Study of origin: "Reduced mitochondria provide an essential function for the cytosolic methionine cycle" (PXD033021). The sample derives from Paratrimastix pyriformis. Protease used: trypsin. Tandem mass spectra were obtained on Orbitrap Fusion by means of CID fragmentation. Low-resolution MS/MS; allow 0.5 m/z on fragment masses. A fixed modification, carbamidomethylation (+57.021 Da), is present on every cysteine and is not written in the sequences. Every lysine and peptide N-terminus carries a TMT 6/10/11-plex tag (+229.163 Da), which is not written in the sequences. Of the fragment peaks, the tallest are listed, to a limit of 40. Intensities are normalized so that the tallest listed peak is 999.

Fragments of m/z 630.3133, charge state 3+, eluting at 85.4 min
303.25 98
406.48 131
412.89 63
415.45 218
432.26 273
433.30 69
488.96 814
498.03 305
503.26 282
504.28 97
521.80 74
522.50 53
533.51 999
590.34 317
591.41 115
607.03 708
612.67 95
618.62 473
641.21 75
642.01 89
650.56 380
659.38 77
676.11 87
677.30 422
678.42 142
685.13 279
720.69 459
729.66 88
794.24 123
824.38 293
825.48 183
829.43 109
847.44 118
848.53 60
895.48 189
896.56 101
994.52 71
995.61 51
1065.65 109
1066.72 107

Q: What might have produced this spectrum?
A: SEVNSTFAFSSAEQR [almost certain, 99%]

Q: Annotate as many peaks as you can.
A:
mz,ion
303.25,y2+
432.26,y3+
503.26,y4+
590.34,y5+
677.30,y6+
824.38,y7+
412.89,y7++
895.48,y8+
521.80,y9++
659.38,b4+
847.44,b6+
994.52,b7+
498.03,b7++
1065.65,b8+
533.51,b8++
607.03,b9++
650.56,b10++
729.66,b12++
794.24,b13++
829.43,b6-H2O+
488.96,b7-H2O++
685.13,b11-H2O++
720.69,b12-H2O++
433.30,y3+ M+1
504.28,y4+ M+1
591.41,y5+ M+1
678.42,y6+ M+1
825.48,y7+ M+1
848.53,b6+ M+1
896.56,y8+ M+1
995.61,b7+ M+1

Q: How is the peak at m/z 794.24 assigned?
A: The ion b13++ gives the peak at m/z 794.24; it corresponds to the first 13 residues (SEVNSTFAFSSAE), charge 2+.

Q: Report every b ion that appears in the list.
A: b4, b6, b7, b8, b9, b10, b12 and b13.